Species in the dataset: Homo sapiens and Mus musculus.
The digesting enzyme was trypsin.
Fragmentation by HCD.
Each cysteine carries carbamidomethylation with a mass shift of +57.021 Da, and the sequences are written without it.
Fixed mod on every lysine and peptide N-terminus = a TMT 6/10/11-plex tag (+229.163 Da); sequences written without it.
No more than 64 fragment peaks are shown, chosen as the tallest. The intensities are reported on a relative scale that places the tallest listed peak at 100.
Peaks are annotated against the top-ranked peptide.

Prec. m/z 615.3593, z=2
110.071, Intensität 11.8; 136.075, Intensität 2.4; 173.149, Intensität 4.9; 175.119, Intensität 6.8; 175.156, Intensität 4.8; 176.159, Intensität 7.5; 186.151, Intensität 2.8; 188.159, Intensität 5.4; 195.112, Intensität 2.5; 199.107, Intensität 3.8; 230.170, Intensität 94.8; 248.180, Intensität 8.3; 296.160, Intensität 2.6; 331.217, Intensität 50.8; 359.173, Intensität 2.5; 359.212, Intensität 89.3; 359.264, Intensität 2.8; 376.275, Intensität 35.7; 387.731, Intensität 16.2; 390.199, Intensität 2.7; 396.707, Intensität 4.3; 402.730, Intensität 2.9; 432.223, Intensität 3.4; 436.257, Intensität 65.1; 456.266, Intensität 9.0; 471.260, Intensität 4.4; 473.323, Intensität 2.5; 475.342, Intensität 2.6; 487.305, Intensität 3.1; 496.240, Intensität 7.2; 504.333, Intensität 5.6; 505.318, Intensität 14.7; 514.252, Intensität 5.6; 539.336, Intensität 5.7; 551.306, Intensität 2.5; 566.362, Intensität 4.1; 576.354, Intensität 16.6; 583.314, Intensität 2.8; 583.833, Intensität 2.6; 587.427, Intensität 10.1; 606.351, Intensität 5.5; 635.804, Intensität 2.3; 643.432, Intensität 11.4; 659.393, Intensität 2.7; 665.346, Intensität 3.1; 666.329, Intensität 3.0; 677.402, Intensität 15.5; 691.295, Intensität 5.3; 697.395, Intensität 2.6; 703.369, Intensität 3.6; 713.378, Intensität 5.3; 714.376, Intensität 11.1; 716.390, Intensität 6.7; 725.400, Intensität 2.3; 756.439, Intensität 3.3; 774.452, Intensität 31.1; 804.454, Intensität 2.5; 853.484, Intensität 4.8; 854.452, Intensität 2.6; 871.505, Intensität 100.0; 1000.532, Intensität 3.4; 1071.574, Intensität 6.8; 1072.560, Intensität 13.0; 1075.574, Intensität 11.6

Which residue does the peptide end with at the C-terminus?
That is lysine (K).

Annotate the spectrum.
- 195.112: int PP
- 199.107: int PT
- 230.170: cleaved tag
- 296.160: int PPT
- 331.217: a1
- 359.212: b1
- 376.275: y1
- 387.731: y5²⁺
- 436.257: y6²⁺
- 456.266: b2
- 487.305: y2-H2O
- 496.240: int PPTAE
- 505.318: y2
- 576.354: y3
- 606.351: precursor-H2O²⁺
- 659.393: y4-H2O
- 677.402: y4
- 725.400: b5
- 756.439: y5-H2O
- 774.452: y5
- 854.452: b6
- 871.505: y6

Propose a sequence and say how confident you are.
EPPTAEK
Probability correct: 99%
Other candidates: none found

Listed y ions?
y1, y2, y3, y4, y5 and y6.

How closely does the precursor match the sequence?
The theoretical value, m/z 615.3607, yields a relative error of -2.3 ppm.

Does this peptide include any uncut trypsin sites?
None were missed.

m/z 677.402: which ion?
For m/z 677.402, the assignment is y4: the last 4 residues (TAEK), charge 1+.